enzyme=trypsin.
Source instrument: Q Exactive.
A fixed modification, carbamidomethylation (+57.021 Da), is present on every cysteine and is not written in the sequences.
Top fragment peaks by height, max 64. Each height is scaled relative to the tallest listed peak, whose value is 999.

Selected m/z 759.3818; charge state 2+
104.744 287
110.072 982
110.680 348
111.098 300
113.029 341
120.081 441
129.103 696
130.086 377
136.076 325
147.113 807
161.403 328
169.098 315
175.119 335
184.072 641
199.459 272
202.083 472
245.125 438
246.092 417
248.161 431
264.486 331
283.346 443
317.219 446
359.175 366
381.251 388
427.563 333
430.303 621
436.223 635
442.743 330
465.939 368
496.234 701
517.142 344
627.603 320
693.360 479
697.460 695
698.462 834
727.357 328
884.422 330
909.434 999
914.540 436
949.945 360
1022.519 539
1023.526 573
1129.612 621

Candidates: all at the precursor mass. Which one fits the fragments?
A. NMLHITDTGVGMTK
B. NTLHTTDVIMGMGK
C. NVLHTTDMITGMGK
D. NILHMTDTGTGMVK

NMLHITDTGVGMTK, candidate A.

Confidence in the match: 0.90
Matched peaks:
| m/z | ion |
|---|---|
| 110.072 | immonium H |
| 129.103 | y1-H2O+ |
| 130.086 | y1-NH3+ |
| 147.113 | y1+ |
| 246.092 | b2+ |
| 248.161 | y2+ |
| 359.175 | b3+ |
| 436.223 | y4+ |
| 496.234 | b4+ |
| 693.360 | y7+ |
| 909.434 | y9+ |
| 1022.519 | y10+ |
| 1023.526 | y10+ 13C |